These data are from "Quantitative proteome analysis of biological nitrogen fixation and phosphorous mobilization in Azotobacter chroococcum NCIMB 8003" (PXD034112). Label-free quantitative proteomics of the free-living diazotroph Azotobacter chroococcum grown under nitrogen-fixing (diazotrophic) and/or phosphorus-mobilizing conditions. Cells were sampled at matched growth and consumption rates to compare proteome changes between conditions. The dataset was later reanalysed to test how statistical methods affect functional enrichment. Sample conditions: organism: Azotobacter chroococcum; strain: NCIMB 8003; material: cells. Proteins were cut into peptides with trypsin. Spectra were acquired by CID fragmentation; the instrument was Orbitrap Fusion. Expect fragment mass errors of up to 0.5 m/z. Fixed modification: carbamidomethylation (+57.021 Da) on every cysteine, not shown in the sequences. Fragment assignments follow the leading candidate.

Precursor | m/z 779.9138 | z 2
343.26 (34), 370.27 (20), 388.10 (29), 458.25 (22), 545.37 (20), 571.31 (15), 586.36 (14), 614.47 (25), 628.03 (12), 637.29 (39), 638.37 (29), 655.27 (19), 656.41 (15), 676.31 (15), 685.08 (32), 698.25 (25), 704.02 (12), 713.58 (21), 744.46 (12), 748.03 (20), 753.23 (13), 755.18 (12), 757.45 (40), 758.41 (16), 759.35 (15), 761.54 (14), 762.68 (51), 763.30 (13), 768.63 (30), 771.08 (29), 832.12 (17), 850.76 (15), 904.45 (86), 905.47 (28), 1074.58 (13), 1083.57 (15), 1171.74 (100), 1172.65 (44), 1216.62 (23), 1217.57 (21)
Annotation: y3 = 343.26, b4-H2O = 370.27, b4 = 388.10, y4 = 458.25, y5 = 571.31, y10^2 = 586.36, y11-H2O^2 = 628.03, y11^2 or b7-H2O = 637.29, b7 = 655.27, y12-H2O^2 = 685.08, y13^2 = 744.46, y6 = 757.45, y6 isotope = 758.41, parent-H2O^2 = 771.08, y7 = 904.45, y7 isotope = 905.47, y9 = 1074.58, b10-H2O = 1083.57, y10 = 1171.74, y10 isotope = 1172.65, b11 = 1216.62, b11 isotope = 1217.57
Proposed peptides: {"ATNTPAVFWLDPAR": "99%"}
Modified residues: none | Elemental formula: C72H107N19O20 | Calculated mass: 1557.7940 Da | Explained intensity: 65% | Observed mass: 1557.813 Da